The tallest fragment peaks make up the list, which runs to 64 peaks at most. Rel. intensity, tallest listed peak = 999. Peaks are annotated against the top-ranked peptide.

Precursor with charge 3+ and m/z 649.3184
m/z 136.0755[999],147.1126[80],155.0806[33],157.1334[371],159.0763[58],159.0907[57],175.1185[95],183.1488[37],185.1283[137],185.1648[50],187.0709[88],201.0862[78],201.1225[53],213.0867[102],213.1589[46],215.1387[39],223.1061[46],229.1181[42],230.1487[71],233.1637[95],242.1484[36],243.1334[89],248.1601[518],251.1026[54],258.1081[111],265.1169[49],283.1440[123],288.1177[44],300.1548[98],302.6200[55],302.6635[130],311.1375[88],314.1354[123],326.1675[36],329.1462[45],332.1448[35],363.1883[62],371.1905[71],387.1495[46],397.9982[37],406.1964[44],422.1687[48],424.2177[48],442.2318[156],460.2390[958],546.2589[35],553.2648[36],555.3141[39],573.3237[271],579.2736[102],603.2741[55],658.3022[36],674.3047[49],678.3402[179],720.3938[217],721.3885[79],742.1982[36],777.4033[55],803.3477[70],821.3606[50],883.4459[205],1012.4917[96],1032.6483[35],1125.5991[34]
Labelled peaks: immonium Y 136.0755; y1+ 147.1126; a2+ 157.1334; int DA-CO 159.0763; b2+ 185.1283; int DA 187.0709; int AE 201.0862; int LD-CO 201.1225; int PD 213.0867; int LE-CO 215.1387; int SY-CO 223.1061; int LD 229.1181; y2-H2O+ 230.1487; int LE 243.1334; y2+ 248.1601; int SY 251.1026; int DAA 258.1081; int YF-CO 283.1440; int AES 288.1177; b3+ 300.1548; int YF 311.1375; int PDT 314.1354; y3+ 363.1883; b4+ 371.1905; int DAAE 387.1495; int YLE 406.1964; b5-H2O+ 424.2177; b5+ 442.2318; y4+ 460.2390; b6-H2O+ 553.2648; y5-H2O+ 555.3141; y5+ 573.3237; b7+ 658.3022; y6+ 720.3938; b8-H2O+ 803.3477; b8+ 821.3606; y7+ 883.4459; y8+ 1012.4917; y9+ 1125.5991
Best candidate: ALDAAESYLEYFLPDTK
Probability: 0.99
Modified residues: none; Elemental formula: C90H132N18O30; Calculated monoisotopic mass: 1944.9357 Da; Matched intensity: 79%; Bond coverage: 14 of 16; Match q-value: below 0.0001; Precursor neutral mass: 1944.933 Da

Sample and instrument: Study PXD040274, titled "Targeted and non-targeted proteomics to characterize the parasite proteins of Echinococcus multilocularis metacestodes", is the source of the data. The analysed material came from Echinococcus multilocularis. Conditions of this sample: material: metacestode vesicle tissue; method: nanoLC C18, Q Exactive, data-dependent label-free. Digest: trypsin. Fragmentation type: HCD.